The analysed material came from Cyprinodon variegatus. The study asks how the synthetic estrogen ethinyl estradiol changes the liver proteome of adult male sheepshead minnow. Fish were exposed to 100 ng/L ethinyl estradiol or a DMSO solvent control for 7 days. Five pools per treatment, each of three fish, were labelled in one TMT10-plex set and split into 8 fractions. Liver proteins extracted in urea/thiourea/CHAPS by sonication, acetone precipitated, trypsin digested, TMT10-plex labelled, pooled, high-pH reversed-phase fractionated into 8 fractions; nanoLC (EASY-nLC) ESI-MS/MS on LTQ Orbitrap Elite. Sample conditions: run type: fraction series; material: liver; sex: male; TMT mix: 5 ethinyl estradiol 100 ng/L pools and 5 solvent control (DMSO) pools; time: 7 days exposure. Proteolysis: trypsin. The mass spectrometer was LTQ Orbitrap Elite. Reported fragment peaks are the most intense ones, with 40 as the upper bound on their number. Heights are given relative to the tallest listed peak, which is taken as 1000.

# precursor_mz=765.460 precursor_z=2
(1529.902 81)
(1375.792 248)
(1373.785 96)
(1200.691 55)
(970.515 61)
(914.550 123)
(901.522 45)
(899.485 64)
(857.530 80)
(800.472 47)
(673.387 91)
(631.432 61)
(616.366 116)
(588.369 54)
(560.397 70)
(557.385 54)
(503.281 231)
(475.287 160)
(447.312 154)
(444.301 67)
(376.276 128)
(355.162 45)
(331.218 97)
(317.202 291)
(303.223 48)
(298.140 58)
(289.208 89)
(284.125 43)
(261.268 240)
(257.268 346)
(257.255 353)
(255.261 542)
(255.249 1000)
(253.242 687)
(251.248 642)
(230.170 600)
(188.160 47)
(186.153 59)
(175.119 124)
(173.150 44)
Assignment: [TMT6plex]-SWLGPEAIAK[TMT6plex], very strong
Modified residues: a TMT 6/10/11-plex tag on the N-terminus and a TMT 6/10/11-plex tag on K10 | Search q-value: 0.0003 | Order taken from the database: P5-E6
Peak annotations:
m/z 230.170: whole tag
m/z 284.125: GPE internal
m/z 289.208: a1
m/z 298.140: PEA internal
m/z 317.202: b1
m/z 355.162: GPEA internal
m/z 376.276: y1
m/z 447.312: y2
m/z 475.287: a2
m/z 503.281: b2
m/z 560.397: y3
m/z 588.369: a3
m/z 616.366: b3
m/z 631.432: y4
m/z 673.387: b4
m/z 857.530: y6
m/z 899.485: b6
m/z 914.550: y7
m/z 970.515: b7
m/z 1529.902: parent